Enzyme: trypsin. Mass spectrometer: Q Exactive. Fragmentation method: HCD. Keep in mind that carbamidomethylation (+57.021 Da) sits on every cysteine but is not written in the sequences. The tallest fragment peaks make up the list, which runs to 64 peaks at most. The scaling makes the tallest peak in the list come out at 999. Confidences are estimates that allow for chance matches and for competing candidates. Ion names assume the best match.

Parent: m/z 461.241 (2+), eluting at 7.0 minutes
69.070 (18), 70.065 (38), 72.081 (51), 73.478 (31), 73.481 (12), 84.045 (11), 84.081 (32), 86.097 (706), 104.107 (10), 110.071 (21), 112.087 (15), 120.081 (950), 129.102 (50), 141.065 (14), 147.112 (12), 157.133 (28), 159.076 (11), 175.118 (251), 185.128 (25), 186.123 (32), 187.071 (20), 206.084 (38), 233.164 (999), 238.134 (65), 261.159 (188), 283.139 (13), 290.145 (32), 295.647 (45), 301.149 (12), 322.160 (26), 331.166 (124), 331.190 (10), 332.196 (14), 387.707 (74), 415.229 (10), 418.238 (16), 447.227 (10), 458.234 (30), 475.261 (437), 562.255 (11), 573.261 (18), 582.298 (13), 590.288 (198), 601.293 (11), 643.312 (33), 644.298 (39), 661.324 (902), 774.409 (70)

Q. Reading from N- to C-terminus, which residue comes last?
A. R (arginine).

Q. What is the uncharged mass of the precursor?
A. Result 920.467 Da; calc: (m/z − 1.00728) × 2.

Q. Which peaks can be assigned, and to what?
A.
| m/z | ion |
|---|---|
| 84.081 | immonium K-NH3 |
| 86.097 | immonium L/I |
| 112.087 | immonium R-NH3 |
| 120.081 | immonium F |
| 157.133 | internal IA-CO |
| 159.076 | internal AD-CO |
| 175.118 | y1 |
| 185.128 | internal IA |
| 186.123 | internal GK |
| 187.071 | internal AD |
| 233.164 | a2 |
| 238.134 | y4++ |
| 261.159 | b2 |
| 290.145 | y2 |
| 295.647 | y5++ |
| 301.149 | internal DGK |
| 322.160 | y6-H2O++ |
| 331.166 | y6++ |
| 332.196 | b3 |
| 387.707 | y7++ |
| 418.238 | y3 |
| 447.227 | b4 |
| 458.234 | y4-NH3 |
| 475.261 | y4 |
| 573.261 | y5-NH3 |
| 590.288 | y5 |
| 643.312 | y6-H2O |
| 644.298 | y6-NH3 |
| 661.324 | y6 |
| 774.409 | y7 |

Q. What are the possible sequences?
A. FIADGKDR
How sure: 99%